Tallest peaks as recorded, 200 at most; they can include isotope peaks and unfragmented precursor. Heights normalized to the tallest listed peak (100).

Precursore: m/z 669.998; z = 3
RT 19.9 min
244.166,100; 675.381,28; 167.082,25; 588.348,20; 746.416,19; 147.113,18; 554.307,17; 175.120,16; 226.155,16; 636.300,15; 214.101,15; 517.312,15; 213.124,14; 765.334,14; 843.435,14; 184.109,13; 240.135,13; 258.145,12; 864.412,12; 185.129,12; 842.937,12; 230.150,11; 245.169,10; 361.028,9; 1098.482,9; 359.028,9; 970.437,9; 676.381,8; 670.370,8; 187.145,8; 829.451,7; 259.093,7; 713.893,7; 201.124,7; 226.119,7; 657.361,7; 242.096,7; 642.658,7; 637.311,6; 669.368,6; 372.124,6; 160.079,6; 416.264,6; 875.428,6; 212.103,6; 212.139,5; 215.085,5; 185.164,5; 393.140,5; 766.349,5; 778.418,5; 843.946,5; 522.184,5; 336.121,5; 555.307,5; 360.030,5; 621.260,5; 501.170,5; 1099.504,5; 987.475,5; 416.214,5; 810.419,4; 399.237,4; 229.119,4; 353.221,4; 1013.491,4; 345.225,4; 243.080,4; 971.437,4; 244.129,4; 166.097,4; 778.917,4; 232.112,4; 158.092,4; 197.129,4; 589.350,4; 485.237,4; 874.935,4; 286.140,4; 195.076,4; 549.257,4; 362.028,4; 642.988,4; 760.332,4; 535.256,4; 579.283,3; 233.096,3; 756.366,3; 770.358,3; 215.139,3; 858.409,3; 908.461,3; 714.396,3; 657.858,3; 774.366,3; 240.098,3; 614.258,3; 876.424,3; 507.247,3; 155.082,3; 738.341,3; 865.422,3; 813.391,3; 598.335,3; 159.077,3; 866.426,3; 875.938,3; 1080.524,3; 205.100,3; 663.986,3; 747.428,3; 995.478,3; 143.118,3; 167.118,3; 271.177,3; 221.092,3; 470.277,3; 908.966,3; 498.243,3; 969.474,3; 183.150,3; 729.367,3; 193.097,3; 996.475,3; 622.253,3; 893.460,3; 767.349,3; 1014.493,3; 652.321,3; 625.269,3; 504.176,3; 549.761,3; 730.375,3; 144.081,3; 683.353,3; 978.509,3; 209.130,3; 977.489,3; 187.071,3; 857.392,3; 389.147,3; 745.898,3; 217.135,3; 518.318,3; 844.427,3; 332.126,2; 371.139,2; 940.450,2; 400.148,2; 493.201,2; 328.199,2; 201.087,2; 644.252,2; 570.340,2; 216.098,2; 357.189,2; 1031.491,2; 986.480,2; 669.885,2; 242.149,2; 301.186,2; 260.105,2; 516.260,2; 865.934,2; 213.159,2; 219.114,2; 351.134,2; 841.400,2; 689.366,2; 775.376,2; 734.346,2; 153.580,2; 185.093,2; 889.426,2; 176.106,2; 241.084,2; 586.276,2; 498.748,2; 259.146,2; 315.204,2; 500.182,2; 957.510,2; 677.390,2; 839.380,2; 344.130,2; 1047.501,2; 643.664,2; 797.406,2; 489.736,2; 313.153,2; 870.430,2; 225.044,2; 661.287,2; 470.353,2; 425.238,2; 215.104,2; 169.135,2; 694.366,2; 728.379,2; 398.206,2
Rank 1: QMEEIRAEQM(ox)ASATAGLR (prob. 90%)
PTMs: oxidation on M10
Formula: C80H138N26O30S2
Share of listed intensity explained: 32%
Cleavages seen: 14 of 17
From protein: Peptidoglycan-associated protein (pal, A0A0K2GHI3)
Position in protein: 121-138
Taxon: Nitrospira moscoviensis
Stretches of unproven order: I5-A7, G16-L17
What each peak is:
mz,ion
675.38,y7
588.35,y6
746.42,y8
175.12,y1
517.31,y5
843.44,y16-CH4SO^2 isotope
842.94,y16-CH4SO^2
1098.48,b9-NH3
970.44,b8-NH3
676.38,y7 isotope
829.45,y9-CH4SO
713.89,y14-CH4SO^2
226.12,ATA-H2O internal
657.36,y7-H2O
242.10,b2-H2O
372.12,b3-NH3
416.26,y4
875.43,y9-H2O
778.42,y15-CH4SO^2
501.17,b4-NH3
987.48,b8
810.42,y15^2
399.24,y4-NH3
345.23,y3
243.08,b2-NH3
971.44,b8-NH3 isotope
244.13,ATA internal
778.92,y15-CH4SO^2 isotope
232.11,a2
158.09,y1-NH3
589.35,y6 isotope
485.24,b8-H2O^2
874.94,y16^2
549.26,b9-H2O^2
770.36,b6-NH3
858.41,b7
908.46,y17-CH4SO^2
714.40,y14-CH4SO^2 isotope
614.26,b5-NH3
876.42,y9-H2O isotope
663.99,prec-H2O^3
271.18,y2-NH3
470.28,EIRA internal
908.97,y17-CH4SO^2 isotope
893.46,y9
549.76,b9-H2O^2 isotope
389.15,b3
745.90,y14^2
518.32,y5 isotope
371.14,b3-H2O
940.45,y17^2
328.20,y3-NH3
570.34,y6-H2O
357.19,RAE internal
242.15,AGL internal
260.11,b2
841.40,b7-NH3
500.18,b4-H2O
957.51,y10-CH4SO
677.39,y7 2nd isotope

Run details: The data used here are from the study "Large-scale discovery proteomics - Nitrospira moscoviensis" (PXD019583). Origin (species): Nitrospira moscoviensis. Recorded for this sample: strain: M-1; genome: NZ_CP011801.1; material: cells; medium: NOB mineral salts medium with nitrite; setting: membrane bioreactor, steady state; extract: membrane protein fraction (DDM solubilised). enzyme=trypsin. Instrument for these spectra: Q Exactive.